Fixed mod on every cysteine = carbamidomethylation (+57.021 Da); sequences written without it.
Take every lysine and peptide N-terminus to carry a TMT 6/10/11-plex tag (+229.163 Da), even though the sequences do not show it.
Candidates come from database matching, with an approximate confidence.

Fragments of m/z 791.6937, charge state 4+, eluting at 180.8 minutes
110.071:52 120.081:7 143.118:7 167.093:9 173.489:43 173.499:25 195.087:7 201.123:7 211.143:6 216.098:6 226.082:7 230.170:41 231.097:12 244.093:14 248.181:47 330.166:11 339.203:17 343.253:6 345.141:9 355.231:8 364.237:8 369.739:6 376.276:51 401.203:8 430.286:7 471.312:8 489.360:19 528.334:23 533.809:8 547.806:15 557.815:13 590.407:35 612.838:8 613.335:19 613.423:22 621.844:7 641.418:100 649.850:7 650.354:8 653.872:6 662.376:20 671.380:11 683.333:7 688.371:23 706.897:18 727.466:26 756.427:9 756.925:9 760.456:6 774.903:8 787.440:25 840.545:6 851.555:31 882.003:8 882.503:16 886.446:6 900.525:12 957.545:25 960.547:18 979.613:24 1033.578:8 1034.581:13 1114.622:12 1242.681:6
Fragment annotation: 641.418: b4 | 110.071: imm(H) | 376.276: y1 | 230.170: tag ion | 590.407: y3 | 851.555: b6 | 727.466: y4 | 787.440: p-NH3 4+ | 979.613: b7 | 528.334: b3 | 613.423: a4 | 662.376: y10-H2O 2+ | 489.360: y2 | 613.335: y9-NH3 2+ | 706.897: y11 2+ | 339.203: internal PLQ | 244.093: internal NE | 557.815: y8 2+ | 1114.622: y8 | 231.097: internal TE | 330.166: internal EVT | 671.380: y10 2+ | 756.925: y12 2+ isotope | 345.141: internal TNE | 756.427: y12 2+ | 612.838: y9-H2O 2+ | 355.231: y4-H2O 2+ | 401.203: internal TEVA | 364.237: y4 2+ | 471.312: b2 | 201.123: internal VT | 621.844: y9 2+ | 226.082: internal NE-H2O | 683.333: internal PLQTNE | 1242.681: y9 | 840.545: y5 | 216.098: internal TN | 211.143: internal LP | 343.253: b1
Rank 1: LQGLPLQTNEVTEVAVQGGCIHTLK, firm, 99%
Mods: only the fixed ones | Theoretical neutral mass: 3162.7477 Da | Bonds covered: 16 of 24 | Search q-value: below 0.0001 | Neutral mass: 3162.746 Da | Stretches of unproven order: P5-L6, T8-E13, G18-C20

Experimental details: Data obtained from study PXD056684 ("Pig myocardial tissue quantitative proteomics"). The biological material was derived from Sus scrofa domesticus. Experimental condition: strain: Large White; material: myocardial tissue. Proteins were cut into peptides with trypsin. Peptides were fragmented with HCD and the spectra were recorded on Orbitrap Fusion.